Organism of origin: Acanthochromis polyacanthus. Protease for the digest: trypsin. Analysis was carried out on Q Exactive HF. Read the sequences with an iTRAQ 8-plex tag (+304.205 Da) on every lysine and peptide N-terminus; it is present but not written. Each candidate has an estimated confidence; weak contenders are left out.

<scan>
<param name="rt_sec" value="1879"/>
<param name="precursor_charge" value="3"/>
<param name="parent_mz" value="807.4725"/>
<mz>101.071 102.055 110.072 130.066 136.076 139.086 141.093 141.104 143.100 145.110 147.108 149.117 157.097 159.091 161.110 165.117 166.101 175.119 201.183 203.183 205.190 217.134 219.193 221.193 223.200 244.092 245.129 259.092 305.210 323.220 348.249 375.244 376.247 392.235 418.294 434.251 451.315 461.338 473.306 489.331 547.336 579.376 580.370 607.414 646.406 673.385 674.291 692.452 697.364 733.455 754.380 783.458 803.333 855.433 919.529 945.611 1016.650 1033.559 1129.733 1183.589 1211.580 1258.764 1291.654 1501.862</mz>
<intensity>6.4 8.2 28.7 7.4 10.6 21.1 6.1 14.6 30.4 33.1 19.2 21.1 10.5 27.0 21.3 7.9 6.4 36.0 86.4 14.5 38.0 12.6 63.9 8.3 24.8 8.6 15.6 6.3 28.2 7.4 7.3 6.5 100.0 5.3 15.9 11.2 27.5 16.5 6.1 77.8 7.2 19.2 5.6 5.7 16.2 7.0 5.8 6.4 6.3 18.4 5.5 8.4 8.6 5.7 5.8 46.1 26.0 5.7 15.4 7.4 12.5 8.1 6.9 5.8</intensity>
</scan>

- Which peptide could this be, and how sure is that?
  ALPFWNEEIAPQIKR (0.90)

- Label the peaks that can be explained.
  y1 175.119
y2 607.414
y5 945.611
y5^2 473.306
y6 1016.650
y7 1129.733
y8 1258.764
y10 1501.862
b1 376.247
b2 489.331
b4 733.455
b5 919.529
b6 1033.559
b8 1291.654
a1 348.249
a2 461.338
internal-PFWNE 674.291
internal-PFWNEE 803.333
imm(Q) 101.071
imm(E) 102.055
imm(W) 159.091
cleaved tag 305.210